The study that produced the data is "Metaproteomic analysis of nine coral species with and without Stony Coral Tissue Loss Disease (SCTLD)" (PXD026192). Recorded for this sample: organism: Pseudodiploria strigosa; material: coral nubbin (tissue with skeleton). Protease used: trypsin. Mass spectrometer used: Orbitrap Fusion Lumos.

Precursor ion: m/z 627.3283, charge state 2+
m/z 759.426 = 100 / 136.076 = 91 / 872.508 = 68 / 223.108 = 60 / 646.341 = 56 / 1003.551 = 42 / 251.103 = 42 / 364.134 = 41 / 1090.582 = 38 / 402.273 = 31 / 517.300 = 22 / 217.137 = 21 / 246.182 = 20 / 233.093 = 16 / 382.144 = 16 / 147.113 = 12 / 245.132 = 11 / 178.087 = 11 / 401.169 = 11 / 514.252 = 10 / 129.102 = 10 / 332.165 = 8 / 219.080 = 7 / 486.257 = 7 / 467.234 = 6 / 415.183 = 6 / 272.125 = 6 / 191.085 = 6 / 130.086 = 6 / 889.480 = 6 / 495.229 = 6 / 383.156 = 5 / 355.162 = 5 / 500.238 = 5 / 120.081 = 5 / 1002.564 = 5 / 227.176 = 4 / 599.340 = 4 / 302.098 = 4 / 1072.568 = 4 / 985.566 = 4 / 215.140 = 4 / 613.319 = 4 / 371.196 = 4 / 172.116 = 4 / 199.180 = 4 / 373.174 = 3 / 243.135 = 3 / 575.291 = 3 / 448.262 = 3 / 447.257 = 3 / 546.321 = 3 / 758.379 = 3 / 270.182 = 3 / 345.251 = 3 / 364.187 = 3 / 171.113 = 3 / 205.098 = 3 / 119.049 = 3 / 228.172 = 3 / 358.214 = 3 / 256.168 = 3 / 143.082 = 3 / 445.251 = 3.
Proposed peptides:
#1 YSMLIEDGVVK - 99%
Calculated mass: 1252.6373 Da
Precursor error: +3.8 ppm
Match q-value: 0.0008
Neutral mass: 1252.642 Da
Order not fixed by the main ion series: none
What each peak is:
m/z 759.426 = 100 y7 / 136.076 = 91 Y immonium / 872.508 = 68 y8 / 223.108 = 60 a2 / 646.341 = 56 y6 / 1003.551 = 42 y9 / 251.103 = 42 b2 / 364.134 = 41 b3-18 / 1090.582 = 38 y10 / 402.273 = 31 y4 / 517.300 = 22 y5 / 217.137 = 21 int. ML-28 / 246.182 = 20 y2 / 233.093 = 16 b2-18 / 382.144 = 16 b3 / 147.113 = 12 y1 / 245.132 = 11 int. ML / 178.087 = 11 none / 401.169 = 11 int. EDGV / 514.252 = 10 none / 129.102 = 10 y1-18 / 332.165 = 8 int. SML / 219.080 = 7 int. SM / 486.257 = 7 none / 467.234 = 6 a4 / 415.183 = 6 int. IEDG / 272.125 = 6 int. DGV / 191.085 = 6 int. SM-28 / 130.086 = 6 y1-17 / 889.480 = 6 none / 495.229 = 6 b4 / 383.156 = 5 none / 355.162 = 5 none / 500.238 = 5 none / 120.081 = 5 none / 1002.564 = 5 none / 227.176 = 4 int. LI / 599.340 = 4 none / 302.098 = 4 int. EDG / 1072.568 = 4 y10-18 / 985.566 = 4 none / 215.140 = 4 int. IE-28 / 613.319 = 4 none / 371.196 = 4 int. DGVV / 172.116 = 4 none / 199.180 = 4 int. LI-28 / 373.174 = 3 none / 243.135 = 3 int. IE / 575.291 = 3 none / 448.262 = 3 none / 447.257 = 3 none / 546.321 = 3 none / 758.379 = 3 none / 270.182 = 3 none / 345.251 = 3 y3 / 364.187 = 3 none / 171.113 = 3 none / 205.098 = 3 none / 119.049 = 3 none / 228.172 = 3 y2-18 / 358.214 = 3 int. MLI / 256.168 = 3 int. GVV / 143.082 = 3 none / 445.251 = 3 int. SMLI.